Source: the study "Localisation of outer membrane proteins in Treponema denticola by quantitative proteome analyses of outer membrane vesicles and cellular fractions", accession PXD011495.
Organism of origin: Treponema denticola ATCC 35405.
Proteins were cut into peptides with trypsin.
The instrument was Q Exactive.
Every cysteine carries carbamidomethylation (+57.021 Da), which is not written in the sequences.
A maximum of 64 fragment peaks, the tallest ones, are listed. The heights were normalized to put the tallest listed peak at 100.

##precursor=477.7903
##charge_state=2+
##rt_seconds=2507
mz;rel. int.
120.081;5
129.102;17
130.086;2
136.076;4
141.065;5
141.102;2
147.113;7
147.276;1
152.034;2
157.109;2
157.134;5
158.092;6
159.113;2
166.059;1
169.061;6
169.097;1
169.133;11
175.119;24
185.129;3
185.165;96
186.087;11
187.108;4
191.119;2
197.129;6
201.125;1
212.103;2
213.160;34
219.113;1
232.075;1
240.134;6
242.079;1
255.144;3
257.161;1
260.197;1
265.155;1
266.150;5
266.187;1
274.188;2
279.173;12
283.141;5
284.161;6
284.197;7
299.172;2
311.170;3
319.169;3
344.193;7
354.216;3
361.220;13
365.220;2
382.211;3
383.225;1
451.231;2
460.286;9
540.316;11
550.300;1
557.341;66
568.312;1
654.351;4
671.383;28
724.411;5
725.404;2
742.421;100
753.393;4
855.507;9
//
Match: VIANPVSVR
Match confidence: 99%
Other possibilities: none close
Modified residues: none
Theoretical neutral mass: 953.5658 Da
Precursor mass error: +0.2 ppm
Matched intensity: 85%
Cleavages seen: 8 of 8
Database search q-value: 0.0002
Organism: Treponema denticola
Precursor neutral mass: 953.566 Da
Residues whose order the peaks leave open: none
Peak identities: y(1) = 175.12 | y(2) = 274.19 | y(3) = 361.22 | y(4) = 460.29 | y(5) = 557.34 | y(5)++ = 279.17 | y(6) = 671.38 | y(7) = 742.42 | y(8) = 855.51 | b(2) = 213.16 | b(3) = 284.20 | y(1)-H2O = 157.11 | y(1)-NH3 = 158.09 | y(2)-NH3 = 257.16 | y(3)-NH3 = 344.19 | y(5)-NH3 = 540.32 | y(6)-NH3 = 654.35 | y(7)-H2O = 724.41 | b(3)-H2O = 266.19 | a(2) = 185.17 | internal IA-CO = 157.13 | internal VS-CO = 159.11 | internal VS-H2O = 169.10 | internal PV-CO = 169.13 | internal IA = 185.13 | internal AN = 186.09 | internal VS = 187.11 | internal PV = 197.13 | internal NP = 212.10 | internal PVS-H2O = 266.15 | internal ANP = 283.14 | internal PVS = 284.16 | internal IAN = 299.17 | internal NPV = 311.17 | internal ANPV = 382.21